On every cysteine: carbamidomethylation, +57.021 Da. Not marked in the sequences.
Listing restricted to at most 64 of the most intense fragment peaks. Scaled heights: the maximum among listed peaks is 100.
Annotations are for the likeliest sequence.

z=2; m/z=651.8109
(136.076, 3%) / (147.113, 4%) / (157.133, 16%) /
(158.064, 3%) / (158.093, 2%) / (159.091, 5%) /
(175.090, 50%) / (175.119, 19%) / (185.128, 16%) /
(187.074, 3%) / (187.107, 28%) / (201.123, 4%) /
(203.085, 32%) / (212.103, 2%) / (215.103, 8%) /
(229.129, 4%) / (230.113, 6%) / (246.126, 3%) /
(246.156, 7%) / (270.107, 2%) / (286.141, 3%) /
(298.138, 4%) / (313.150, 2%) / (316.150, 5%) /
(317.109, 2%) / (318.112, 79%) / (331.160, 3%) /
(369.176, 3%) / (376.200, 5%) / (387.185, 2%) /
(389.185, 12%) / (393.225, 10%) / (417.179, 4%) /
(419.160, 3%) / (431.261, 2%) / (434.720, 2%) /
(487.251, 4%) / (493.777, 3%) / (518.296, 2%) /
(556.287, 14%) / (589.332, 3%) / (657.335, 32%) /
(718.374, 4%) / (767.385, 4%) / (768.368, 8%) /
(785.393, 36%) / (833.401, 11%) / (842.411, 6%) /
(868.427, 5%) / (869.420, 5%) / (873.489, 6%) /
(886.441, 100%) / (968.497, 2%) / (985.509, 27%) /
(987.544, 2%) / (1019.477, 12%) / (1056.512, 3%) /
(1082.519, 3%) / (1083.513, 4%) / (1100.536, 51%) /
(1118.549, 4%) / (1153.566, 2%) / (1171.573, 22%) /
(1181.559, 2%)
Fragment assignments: 136.076 = immonium Y | 158.093 = y1-17 | 175.090 = a2 | 175.119 = y1 | 187.107 = int. DV-28 | 201.123 = int. VT | 203.085 = b2 | 212.103 = int. TQ-18 | 215.103 = int. DV | 229.129 = y2-17 | 230.113 = int. TQ | 246.156 = y2 | 286.141 = int. ADV | 298.138 = int. DVT-18 | 313.150 = int. TQT-18 | 316.150 = int. DVT | 318.112 = b3 | 331.160 = int. TQT | 376.200 = y3-17 | 387.185 = int. ADVT | 389.185 = a4 | 393.225 = y3 | 417.179 = b4 | 434.720 = y7-18^2 | 556.287 = y4 | 657.335 = y5 | 767.385 = y6-18 | 768.368 = y6-17 | 785.393 = y6 | 868.427 = y7-18 | 869.420 = y7-17 | 886.441 = y7 | 985.509 = y8 | 1082.519 = y9-18 | 1083.513 = y9-17 | 1100.536 = y9 | 1153.566 = y10-18 | 1171.573 = y10
Best match: MADVTQTYFAR (confidence 0.99)
Formula: C57H87N15O18S
Monoisotopic mass: 1301.6074 Da
Backbone bonds with an ion: 10 of 10
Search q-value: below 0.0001

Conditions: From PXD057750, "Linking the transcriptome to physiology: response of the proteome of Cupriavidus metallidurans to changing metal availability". Organism: Cupriavidus metallidurans CH34. Conditions of this sample: medium: Tris-buffered mineral salt medium with sodium gluconate. Proteolysis was carried out with trypsin. Fragmentation by HCD; spectra measured on Orbitrap Exploris 480.